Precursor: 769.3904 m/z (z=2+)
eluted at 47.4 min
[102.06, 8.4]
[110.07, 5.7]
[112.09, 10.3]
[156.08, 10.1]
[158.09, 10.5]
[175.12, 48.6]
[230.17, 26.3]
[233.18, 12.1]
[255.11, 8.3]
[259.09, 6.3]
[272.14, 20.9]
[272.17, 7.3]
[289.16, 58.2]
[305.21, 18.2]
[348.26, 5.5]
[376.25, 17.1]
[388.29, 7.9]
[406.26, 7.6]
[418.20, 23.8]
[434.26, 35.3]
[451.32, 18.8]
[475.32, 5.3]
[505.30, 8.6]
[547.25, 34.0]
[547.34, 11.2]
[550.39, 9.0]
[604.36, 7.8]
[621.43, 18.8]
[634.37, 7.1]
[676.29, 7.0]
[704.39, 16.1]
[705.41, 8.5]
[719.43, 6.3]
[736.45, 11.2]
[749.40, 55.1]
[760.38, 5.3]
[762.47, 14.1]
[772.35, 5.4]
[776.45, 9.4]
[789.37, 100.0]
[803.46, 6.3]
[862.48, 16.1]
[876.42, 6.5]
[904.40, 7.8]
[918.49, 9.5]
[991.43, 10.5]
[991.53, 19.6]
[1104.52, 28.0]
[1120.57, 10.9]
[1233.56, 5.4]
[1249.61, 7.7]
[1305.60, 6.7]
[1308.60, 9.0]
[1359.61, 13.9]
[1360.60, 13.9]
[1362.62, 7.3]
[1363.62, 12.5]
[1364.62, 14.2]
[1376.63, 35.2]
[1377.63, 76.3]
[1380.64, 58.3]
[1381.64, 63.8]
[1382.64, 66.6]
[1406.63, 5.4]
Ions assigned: 175.12 y1 +R, 289.16 y2 +N, 418.20 y3 +E, 547.25 y4 +E, 676.29 y5 +E, 789.37 y6 +L, 904.40 y7 +D, 991.43 y8 +S, 1104.52 y9 +L, 434.26 b1 +[TMTpro]-E, 547.34 b2 +L, 634.37 b3 +S, 749.40 b4 +D, 862.48 b5 +L, 991.53 b6 +E, 1120.57 b7 +E, 1249.61 b8 +E, 158.09 y1-NH3, 272.14 y2-NH3, 772.35 y6-NH3, 406.26 a1, 760.38 precursor-H2O++, 259.09 int. EE, 102.06 E immonium, 112.09 R-NH3 immonium, 305.21 whole tag
Sequences that fit: {"[TMTpro]-ELSDLEEENR": "99%"}
PTMs: a TMTpro tag on the N-terminus; Calculated mass: 1536.7592 Da; Precursor mass error: +4.6 ppm; Share of listed intensity explained: 47%; Cleavages seen: 9 of 9; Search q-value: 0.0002

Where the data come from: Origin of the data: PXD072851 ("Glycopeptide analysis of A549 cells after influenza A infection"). Sample details: organism: Homo sapiens; influenza A virus; strain: A549; material: cells; fraction: F13. The proteins were cleaved with trypsin. How were the ions fragmented? By HCD.